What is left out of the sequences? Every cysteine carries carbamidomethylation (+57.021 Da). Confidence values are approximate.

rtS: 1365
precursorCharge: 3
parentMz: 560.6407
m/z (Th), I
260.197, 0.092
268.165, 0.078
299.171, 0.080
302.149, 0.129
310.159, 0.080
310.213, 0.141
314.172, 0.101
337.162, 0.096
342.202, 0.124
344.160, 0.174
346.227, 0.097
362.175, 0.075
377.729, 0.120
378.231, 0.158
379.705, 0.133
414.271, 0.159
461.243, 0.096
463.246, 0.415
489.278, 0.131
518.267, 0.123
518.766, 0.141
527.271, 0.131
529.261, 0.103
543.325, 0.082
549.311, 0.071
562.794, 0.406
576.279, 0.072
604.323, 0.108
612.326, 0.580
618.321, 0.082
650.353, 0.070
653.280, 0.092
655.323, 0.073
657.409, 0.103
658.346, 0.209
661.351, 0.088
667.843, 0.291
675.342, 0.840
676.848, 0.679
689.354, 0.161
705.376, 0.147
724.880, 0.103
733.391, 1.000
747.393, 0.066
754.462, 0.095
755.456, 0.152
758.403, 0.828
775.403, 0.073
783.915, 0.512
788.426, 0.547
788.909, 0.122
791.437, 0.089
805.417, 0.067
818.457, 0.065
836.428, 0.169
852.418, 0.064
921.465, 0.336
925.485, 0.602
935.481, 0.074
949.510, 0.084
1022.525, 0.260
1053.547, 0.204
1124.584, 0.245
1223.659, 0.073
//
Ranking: {"LTLEVAQHLGENTVR": "very strong, 99%"}
Mods: none
Molecular formula: C72H122N22O24
Calculated monoisotopic mass: 1678.9002 Da
Error: +0.0 ppm
Share of listed intensity explained: 59%
Cleavages seen: 11 of 14
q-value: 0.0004
Species: Myxococcus xanthus
Termini: one end was not made by the enzyme
Order taken from the database: N12-R15
Fragment ions: 489.278: y4, 618.321: y5, 675.342: y6, 788.426: y7, 925.485: y8, 463.246: y8^2+, 1053.547: y9, 527.271: y9^2+, 1124.584: y10, 562.794: y10^2+, 1223.659: y11, 612.326: y11^2+, 676.848: y12^2+, 733.391: y13^2+, 783.915: y14^2+, 518.267: y9-H2O^2+, 518.766: y9-NH3^2+, 667.843: y12-H2O^2+, 724.880: y13-NH3^2+, 775.403: y14-NH3^2+, 310.213: b3-H2O, 299.171: int. VAQ, 337.162: int. AQH, 342.202: int. LEV

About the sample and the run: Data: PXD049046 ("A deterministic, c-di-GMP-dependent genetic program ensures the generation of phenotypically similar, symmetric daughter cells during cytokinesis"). Organism of origin: Myxococcus xanthus. Digestion of the proteins employed trypsin. The spectra come from Orbitrap Exploris 480, and fragmentation was by HCD.